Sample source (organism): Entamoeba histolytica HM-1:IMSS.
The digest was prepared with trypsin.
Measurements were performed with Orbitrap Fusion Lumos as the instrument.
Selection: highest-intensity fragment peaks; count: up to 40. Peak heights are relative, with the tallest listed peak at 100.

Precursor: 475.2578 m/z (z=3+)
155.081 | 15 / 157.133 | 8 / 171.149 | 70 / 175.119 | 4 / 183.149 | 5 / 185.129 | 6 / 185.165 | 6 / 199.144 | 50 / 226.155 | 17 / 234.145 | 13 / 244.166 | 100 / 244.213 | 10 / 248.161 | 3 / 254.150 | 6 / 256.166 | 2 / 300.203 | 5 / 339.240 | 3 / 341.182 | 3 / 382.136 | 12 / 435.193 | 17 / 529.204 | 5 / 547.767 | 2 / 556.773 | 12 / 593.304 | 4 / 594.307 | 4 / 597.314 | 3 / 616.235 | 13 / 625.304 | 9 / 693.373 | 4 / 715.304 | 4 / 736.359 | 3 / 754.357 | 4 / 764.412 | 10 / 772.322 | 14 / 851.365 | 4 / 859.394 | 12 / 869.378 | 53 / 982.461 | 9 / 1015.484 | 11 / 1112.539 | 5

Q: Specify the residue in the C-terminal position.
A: K (lysine).

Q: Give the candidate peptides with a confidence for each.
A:
- VVLPGVSFHEDPK: near certain

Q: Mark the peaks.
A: PG internal 155.081, a2 171.149, b2 199.144, y2-H2O 226.155, y2 244.166, PGV internal 254.150, y3-H2O 341.182, HED internal 382.136, FHED internal 529.204, y10-H2O(2+) 547.767, y10(2+) 556.773, y6-H2O 754.357, y7 859.394, y9 1015.484, y10 1112.539

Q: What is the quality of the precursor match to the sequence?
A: theoretical_mz=475.2575; error=+0.6 ppm.

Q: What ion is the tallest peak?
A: What appears at m/z 244.166 is y2, namely the last 2 residues (PK), charge 1+.

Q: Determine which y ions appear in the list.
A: y2, y7, y9 and y10.

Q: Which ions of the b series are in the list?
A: b2.